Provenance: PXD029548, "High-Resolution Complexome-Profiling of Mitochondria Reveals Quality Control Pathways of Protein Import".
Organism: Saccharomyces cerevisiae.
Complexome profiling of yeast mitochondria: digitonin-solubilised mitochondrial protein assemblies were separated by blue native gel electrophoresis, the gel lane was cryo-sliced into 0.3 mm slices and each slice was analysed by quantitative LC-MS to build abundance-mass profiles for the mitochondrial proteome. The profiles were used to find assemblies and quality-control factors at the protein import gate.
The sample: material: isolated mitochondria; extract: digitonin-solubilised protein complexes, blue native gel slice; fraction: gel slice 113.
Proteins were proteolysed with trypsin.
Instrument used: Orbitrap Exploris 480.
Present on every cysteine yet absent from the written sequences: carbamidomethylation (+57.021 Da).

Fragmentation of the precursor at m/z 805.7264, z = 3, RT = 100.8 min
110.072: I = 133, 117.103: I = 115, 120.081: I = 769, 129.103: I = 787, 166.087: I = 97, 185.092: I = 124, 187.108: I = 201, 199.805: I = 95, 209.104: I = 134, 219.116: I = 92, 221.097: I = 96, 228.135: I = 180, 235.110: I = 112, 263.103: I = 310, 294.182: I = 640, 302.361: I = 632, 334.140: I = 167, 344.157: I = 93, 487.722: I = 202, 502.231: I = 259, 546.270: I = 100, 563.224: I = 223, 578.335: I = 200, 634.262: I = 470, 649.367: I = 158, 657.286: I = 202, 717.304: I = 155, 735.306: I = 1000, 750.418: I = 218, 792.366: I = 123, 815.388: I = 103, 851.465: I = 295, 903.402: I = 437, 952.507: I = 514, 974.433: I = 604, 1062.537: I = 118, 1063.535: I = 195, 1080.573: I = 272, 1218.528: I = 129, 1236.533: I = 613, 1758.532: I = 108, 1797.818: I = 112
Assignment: DFYHATPAAFDVQTTTANGIKF 99%
Modified residues: none
Formula: C111H159N27O34
Calculated monoisotopic mass: 2414.1543 Da
Precursor mass error: +1.3 ppm
Share of listed intensity explained: 74%
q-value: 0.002
Protein match: Non-selective voltage-gated ion channel 1 (POR1, P04840)
Protein's organism: Saccharomyces cerevisiae
Termini: one end was not made by the enzyme
Order taken from the database: D1-F2, Y3-H4, P7-A8, F10-D11, N18-I20
Peak identities: H immonium at 110.07, F immonium at 120.08, y1 at 166.09, int. HA at 209.10, int. VQ at 228.14, a2 at 235.11, b2 at 263.10, y2 at 294.18, int. AFD at 334.14, int. TANG at 344.16, b9++ at 487.72, int. PAAFD at 502.23, b4 at 563.22, y5 at 578.34, b5 at 634.26, y6 at 649.37, b6-H2O at 717.30, b6 at 735.31, y7 at 750.42, y8 at 851.47, b8 at 903.40, y9 at 952.51, b9 at 974.43, y10-NH3 at 1063.54, y10 at 1080.57, b11-H2O at 1218.53, b11 at 1236.53